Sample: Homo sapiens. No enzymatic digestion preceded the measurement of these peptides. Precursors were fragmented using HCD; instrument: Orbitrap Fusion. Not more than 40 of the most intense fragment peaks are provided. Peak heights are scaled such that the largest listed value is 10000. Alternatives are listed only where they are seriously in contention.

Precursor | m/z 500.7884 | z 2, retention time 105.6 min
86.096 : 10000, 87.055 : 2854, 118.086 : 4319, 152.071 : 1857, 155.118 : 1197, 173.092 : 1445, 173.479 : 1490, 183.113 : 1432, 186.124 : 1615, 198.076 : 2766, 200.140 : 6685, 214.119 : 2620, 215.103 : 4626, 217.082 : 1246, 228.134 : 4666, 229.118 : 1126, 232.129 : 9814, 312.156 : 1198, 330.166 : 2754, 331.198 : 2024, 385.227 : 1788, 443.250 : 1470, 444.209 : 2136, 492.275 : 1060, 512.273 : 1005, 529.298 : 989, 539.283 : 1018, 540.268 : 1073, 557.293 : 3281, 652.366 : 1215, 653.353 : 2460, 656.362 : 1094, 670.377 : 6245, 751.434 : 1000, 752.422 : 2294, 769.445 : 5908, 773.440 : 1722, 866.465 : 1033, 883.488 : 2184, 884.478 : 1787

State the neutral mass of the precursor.
In daltons, 999.562, from (m/z − 1.00728) × 2.

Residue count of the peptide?
It has 9 residues.

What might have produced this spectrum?
NLTDLLVNV
Certainty: 0.99
Alternatives: none found

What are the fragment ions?
86.096 is imm L/I, 87.055 is a1, 118.086 is y1, 200.140 is a2, 214.119 is y2-18, 215.103 is y2-17, 217.082 is TD internal, 228.134 is b2, 229.118 is DL internal, 232.129 is y2, 312.156 is b3-17, 330.166 is LTD internal, 331.198 is y3, 443.250 is LTDL internal, 444.209 is b4, 492.275 is precursor-17(2+), 529.298 is a5, 539.283 is b5-18, 540.268 is b5-17, 557.293 is b5, 652.366 is b6-18, 653.353 is b6-17, 670.377 is b6, 751.434 is b7-18, 752.422 is b7-17, 769.445 is b7, 773.440 is y7, 866.465 is b8-17, 883.488 is b8

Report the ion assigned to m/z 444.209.
m/z 444.209 is assigned as b4, that is, the first 4 residues (NLTD), charge 1+.

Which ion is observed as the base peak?
The ion imm L/I gives the peak at m/z 86.096; it corresponds to the immonium ion of leucine or isoleucine.

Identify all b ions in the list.
b2, b4, b5, b6, b7 and b8.